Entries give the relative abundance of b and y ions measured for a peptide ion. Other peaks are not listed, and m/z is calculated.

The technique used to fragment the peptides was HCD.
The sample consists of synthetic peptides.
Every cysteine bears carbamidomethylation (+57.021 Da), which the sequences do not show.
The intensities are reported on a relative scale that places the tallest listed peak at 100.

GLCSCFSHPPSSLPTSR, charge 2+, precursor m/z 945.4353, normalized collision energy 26
(175.119, 1) y1
(331.143, 1) b3
(460.251, 16) y4
(573.336, 1) y5
(725.275, 1) b6
(736.851, 1) y13 2+
(780.367, 5) y14 2+
(812.307, 3) b7
(844.452, 7) y8
(860.383, 8) y15 2+
(916.925, 1) y16 2+
(941.505, 100) y9
(949.365, 55) b8
(1046.418, 2) b9
(1078.564, 8) y10
(1165.596, 6) y11
(1312.664, 1) y12
(1430.619, 7) b13

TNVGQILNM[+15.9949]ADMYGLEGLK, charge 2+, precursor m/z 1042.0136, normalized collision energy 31
(147.113, 11) y1
(216.098, 100) b2
(260.197, 4) y2
(315.166, 31) b3
(317.218, 30) y3
(372.188, 16) b4
(446.261, 26) y4
(500.246, 25) b5
(559.345, 10) y5
(613.330, 20) b6
(616.366, 50) y6
(726.414, 6) b7
(779.430, 30) y7
(910.470, 37) y8
(1025.497, 28) y9
(1096.534, 37) y10
(1243.570, 17) y11
(1304.597, 3) b12
(1357.613, 40) y12
(1470.697, 37) y13
(1583.781, 12) y14
(1711.839, 2) y15
(1768.861, 6) y16

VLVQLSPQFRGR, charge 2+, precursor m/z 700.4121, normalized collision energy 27
(213.160, 100) b2
(232.140, 13) y2
(312.228, 22) b3
(440.287, 40) b4
(480.772, 24) y8 2+
(544.802, 23) y9 2+
(553.371, 26) b5
(594.336, 57) y10 2+
(650.878, 28) y11 2+
(760.421, 43) y6
(847.453, 40) y7
(960.537, 29) y8
(1088.596, 28) y9
(1168.684, 14) b10
(1225.705, 11) b11

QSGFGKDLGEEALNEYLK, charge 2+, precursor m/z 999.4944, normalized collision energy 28
(147.113, 31) y1
(216.098, 18) b2
(260.197, 41) y2
(273.119, 13) b3
(420.188, 13) b4
(423.260, 56) y3
(477.209, 14) b5
(552.303, 24) y4
(605.304, 16) b6
(610.283, 3) b12 2+
(666.346, 49) y5
(720.331, 17) b7
(723.847, 4) b14 2+
(761.393, 14) y13 2+
(779.430, 28) y6
(788.368, 47) b15 2+
(789.904, 33) y14 2+
(833.415, 25) b8
(850.467, 44) y7
(863.438, 15) y15 2+
(869.900, 16) b16 2+
(890.437, 4) b9
(891.949, 75) y16 2+
(926.442, 19) b17 2+
(935.465, 49) y17 2+
(979.509, 43) y8
(1019.479, 11) b10
(1108.552, 19) y9
(1148.522, 16) b11
(1165.573, 100) y10
(1219.559, 5) b12
(1278.658, 57) y11
(1332.643, 11) b13
(1393.685, 87) y12
(1521.780, 10) y13
(1578.801, 23) y14